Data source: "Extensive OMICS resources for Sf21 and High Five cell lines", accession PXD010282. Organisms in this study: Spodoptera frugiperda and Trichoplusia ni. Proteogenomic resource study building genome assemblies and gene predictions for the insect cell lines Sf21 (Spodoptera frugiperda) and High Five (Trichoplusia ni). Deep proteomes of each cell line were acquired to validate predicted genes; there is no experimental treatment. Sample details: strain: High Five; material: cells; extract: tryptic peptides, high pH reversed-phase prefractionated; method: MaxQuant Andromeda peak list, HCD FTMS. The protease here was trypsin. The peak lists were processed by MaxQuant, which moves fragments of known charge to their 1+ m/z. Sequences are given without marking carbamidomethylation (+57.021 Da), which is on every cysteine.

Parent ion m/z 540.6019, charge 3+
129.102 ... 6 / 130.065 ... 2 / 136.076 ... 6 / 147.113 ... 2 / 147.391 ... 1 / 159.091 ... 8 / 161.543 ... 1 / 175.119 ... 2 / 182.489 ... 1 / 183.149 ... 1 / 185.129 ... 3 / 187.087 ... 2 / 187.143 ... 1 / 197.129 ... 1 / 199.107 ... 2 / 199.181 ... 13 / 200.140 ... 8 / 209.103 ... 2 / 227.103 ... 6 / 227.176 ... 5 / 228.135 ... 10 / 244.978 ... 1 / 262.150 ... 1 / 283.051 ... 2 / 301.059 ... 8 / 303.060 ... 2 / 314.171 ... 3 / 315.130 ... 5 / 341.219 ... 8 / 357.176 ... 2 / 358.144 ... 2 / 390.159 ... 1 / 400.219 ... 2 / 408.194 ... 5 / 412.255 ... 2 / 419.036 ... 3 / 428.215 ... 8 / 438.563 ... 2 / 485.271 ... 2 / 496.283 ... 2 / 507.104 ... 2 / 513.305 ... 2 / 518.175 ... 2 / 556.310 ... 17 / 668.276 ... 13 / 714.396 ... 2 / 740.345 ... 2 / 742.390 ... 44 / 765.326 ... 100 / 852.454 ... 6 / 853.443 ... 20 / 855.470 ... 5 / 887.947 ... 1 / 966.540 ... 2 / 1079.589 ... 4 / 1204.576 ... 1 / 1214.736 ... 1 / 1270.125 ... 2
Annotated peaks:
  147.113 y_1 +K
  408.194 y_3 +CT
  668.276 y_5 +EM
  765.326 y_6 +P
  485.271 b_4
  556.310 b_5 +A
  742.390 b_6 +W
  855.470 b_7 +I
  129.102 y_1-H2O
  714.396 a_6
  199.107 internal PE-CO
  227.103 internal PE
  357.176 internal QEV
  358.144 internal PEM
  428.215 internal QEVA
  518.175 internal PEMC
  159.091 immonium W
Likeliest peptide: KQEVAWIPEMCTK
Estimated confidence: 99%
Formula: C71H114N18O21S2
Precursor mass error: -0.5 ppm
Explained intensity: 60%
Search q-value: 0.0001
Precursor neutral mass: 1618.784 Da